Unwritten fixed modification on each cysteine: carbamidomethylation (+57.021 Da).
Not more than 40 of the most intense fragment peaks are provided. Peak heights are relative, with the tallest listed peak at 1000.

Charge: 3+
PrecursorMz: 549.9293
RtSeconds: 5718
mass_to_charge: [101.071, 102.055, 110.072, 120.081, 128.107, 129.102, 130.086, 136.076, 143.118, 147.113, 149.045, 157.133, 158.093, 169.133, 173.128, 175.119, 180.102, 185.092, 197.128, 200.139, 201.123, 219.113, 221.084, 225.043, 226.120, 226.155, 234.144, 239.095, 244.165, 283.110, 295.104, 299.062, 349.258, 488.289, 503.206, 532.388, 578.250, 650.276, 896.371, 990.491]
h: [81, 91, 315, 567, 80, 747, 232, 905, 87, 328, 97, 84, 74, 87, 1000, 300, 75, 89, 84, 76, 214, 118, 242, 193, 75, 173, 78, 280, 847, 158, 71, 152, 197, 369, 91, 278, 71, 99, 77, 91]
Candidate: SLM(+15.99)YFGSDKDPFPK
How sure: very likely
Mods: oxidation on M3; Elemental formula: C76H110N16O23S; Intensity explained: 59%; Backbone bonds with an ion: 5 of 13; Source protein: Arf-GAP with Rho-GAP domain, ANK repeat and PH domain-containing protein 3 (ARAP3, Q8WWN8); Protein positions: 316-329; Protein's organism: Homo sapiens
Annotated peaks: 147.113 [y1], 244.165 [y2], 488.289 [y4], 990.491 [y9], 201.123 [b2], 129.102 [y1-H2O], 130.086 [y1-NH3], 226.155 [y2-H2O], 173.128 [a2], 120.081 [immonium F], 136.076 [immonium Y]

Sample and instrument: The sample was taken from Homo sapiens. The digestion used trypsin. Tandem mass spectra were obtained by HCD.